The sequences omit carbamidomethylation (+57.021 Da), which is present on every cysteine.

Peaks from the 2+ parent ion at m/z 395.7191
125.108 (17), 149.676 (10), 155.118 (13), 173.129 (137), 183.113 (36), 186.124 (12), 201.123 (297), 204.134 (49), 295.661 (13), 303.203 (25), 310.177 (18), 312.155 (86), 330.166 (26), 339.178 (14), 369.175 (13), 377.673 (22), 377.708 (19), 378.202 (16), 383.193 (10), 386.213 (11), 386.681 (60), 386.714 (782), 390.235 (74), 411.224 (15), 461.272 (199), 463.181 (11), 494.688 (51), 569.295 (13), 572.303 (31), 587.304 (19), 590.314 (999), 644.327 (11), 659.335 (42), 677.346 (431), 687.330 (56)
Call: LSEASVGK (99%)
Modifications: none
Formula: C33H59N9O13
Precursor error: +0.5 ppm
Explained intensity: 91%
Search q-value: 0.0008
Protein match: Phosphopentomutase (deoB, P63925)
Position in protein: 76-83
Taxon: Staphylococcus aureus
Observed mass: 789.424 Da
Peak labels:
125.108 17 ?
149.676 10 ?
155.118 13 ?
173.129 137 a2
183.113 36 b2-H2O
186.124 12 y2-H2O
201.123 297 b2
204.134 49 y2
295.661 13 y6²⁺
303.203 25 y3
310.177 18 ?
312.155 86 b3-H2O
330.166 26 b3
339.178 14 y7²⁺
369.175 13 ?
377.673 22 ?
377.708 19 ?
378.202 16 ?
383.193 10 b4-H2O
386.213 11 ?
386.681 60 ?
386.714 782 precursor-H2O²⁺
390.235 74 y4
411.224 15 ?
461.272 199 y5
463.181 11 ?
494.688 51 ?
569.295 13 b6-H2O
572.303 31 y6-H2O
587.304 19 b6
590.314 999 y6
644.327 11 b7
659.335 42 y7-H2O
677.346 431 y7
687.330 56 ?

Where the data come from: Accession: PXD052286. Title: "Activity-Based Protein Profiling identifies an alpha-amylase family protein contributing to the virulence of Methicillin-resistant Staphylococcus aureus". Source species: Staphylococcus aureus. Experimental condition: strain: USA300 JE2; material: cells; medium: tryptic soy agar with 100 mM MgCl2; time: 24 h growth; extract: streptavidin enrichment of probe-labelled proteins. Digestion enzyme: trypsin. Fragmentation: CID; instrument: LTQ Orbitrap.